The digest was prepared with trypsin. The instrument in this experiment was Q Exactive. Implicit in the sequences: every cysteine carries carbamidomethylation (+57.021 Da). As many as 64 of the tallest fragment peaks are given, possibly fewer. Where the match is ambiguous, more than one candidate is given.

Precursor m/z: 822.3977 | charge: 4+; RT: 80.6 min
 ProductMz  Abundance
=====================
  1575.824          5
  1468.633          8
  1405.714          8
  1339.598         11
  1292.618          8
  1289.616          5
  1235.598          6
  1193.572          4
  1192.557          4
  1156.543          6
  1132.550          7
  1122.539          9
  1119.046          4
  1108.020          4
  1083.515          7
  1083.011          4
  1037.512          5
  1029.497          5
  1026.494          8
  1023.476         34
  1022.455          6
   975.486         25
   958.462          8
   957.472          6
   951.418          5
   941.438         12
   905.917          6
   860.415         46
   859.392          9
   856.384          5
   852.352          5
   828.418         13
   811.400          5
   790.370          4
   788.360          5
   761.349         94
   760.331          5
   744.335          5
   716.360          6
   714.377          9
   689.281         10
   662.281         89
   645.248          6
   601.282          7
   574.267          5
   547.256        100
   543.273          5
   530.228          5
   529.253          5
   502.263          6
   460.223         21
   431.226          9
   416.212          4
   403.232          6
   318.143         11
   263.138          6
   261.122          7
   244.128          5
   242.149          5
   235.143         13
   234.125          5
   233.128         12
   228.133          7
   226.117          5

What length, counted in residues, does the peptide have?
It contains 30 residues.

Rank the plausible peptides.
GKTEGQLNFPYGIAVDKEGCVYVVDSGNNR
Posterior probability: 99%
Next best: none close

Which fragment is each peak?
547.256 y5+
761.349 y7+
662.281 y6+
860.415 y8+
1023.476 y9+
975.486 b9+
460.223 y4+
828.418 b8+
235.143 VY-CO internal
233.128 PY-CO internal
941.438 y17++
1339.598 y12+
318.143 PYG internal
714.377 b7+
1122.539 y10+
431.226 PYGI internal
958.462 b9-NH3+
1292.618 b12+
1468.633 y13+
1405.714 b13+
1026.494 y19++
261.122 PY internal
228.133 LN internal
1132.550 b21++
1083.515 b20++ isotope
263.138 VY internal
1156.543 y21++
502.263 PYGIA internal
1235.598 b11+
645.248 y6-NH3+
957.472 b9-H2O+
905.917 y16++
242.149 QL internal
530.228 y5-NH3+
244.128 DK internal
811.400 b8-NH3+
856.384 y15++
1575.824 b15+
416.212 b4+
1083.011 b20++
1108.020 y20++

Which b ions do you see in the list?
b4, b7, b8, b9, b11, b12, b13, b15, b20 and b21.

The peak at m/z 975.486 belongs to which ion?
It is b9+ at m/z 975.486: the first 9 residues (GKTEGQLNF), charge 1+.